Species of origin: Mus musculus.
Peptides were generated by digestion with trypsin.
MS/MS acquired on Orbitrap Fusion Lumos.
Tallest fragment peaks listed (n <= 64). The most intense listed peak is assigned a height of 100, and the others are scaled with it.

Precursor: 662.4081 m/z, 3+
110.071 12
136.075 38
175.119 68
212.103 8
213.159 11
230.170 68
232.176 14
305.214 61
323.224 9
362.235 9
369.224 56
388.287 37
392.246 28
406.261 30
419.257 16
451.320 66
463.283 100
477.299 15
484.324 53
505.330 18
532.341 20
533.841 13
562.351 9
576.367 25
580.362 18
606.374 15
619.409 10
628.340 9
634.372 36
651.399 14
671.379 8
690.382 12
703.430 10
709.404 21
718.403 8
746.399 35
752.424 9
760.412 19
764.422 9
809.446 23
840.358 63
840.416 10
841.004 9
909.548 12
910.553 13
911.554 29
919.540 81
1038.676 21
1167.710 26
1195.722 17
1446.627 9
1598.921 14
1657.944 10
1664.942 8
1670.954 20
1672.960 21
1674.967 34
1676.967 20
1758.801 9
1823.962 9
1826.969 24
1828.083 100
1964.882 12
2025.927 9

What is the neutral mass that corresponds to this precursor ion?
A neutral mass of 1984.202 Da follows from (m/z − 1.00728) × 3.

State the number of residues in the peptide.
9 residues long.

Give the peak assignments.
  305.21 whole tag
  392.25 b1
  451.32 y1
  505.33 b2
  533.84 b4(2+)
  562.35 y2-18
  580.36 y2
  606.37 a3
  634.37 b3
  703.43 b7(2+)
  709.40 y3
  919.54 y5

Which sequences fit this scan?
(+304.21)-SIEK(+304.21)PIEEK(+304.21)
Certainty: 99%

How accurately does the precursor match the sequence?
Since the calculated m/z is 662.4082, the error works out to -0.1 ppm.

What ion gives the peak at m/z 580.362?
Peak at m/z 580.362, assigned y2: the last 2 residues (EK), charge 1+.